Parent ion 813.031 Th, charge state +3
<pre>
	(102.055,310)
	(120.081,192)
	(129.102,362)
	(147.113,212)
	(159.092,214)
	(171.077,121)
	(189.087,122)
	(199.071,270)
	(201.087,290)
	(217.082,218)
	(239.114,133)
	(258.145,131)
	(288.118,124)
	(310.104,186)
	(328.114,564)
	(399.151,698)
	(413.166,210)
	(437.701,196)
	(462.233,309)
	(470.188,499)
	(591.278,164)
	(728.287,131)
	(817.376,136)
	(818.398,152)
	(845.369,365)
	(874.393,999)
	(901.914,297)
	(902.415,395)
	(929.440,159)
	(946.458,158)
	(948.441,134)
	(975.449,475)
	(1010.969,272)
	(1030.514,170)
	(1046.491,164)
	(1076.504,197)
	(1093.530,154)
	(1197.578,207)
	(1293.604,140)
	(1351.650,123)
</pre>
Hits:
#1 ESEAAFIADRDETQPGEEWEK (prob. 99%)
PTMs: none
Theoretical neutral mass: 2436.0717 Da
Matched intensity: 79%
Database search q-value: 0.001
Protein match: Clathrin light chain (DPMN_021210, A0A9D4NMH8)
Specificity: one end was not made by the enzyme
Residues whose order the peaks leave open: E1-S2, A8-Q14, P15-E17, W19-E20
Peak assignments: y1 (147.113), y3 (462.233), y4 (591.278), y7 (874.393), y7²⁺ (437.701), y14²⁺ (845.369), y15²⁺ (901.914), y16²⁺ (975.449), y17²⁺ (1010.969), y18²⁺ (1046.491), b2 (217.082), y1-H2O (129.102), y2-H2O (258.145), b2-H2O (199.071), b3-H2O (328.114), b4-H2O (399.151), b5-H2O (470.188), a1 (102.055), a2 (189.087), internal EA (201.087), internal SEA (288.118), internal PGEE (413.166), internal PGEEWE (728.287), Imm-F (120.081), Imm-W (159.092), y15²⁺ iso1 (902.415)

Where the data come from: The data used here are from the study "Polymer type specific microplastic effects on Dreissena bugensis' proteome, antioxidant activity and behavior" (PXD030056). Taxonomy: Dreissena rostriformis bugensis. Protein digestion was performed with trypsin. These spectra were measured on Q Exactive HF-X.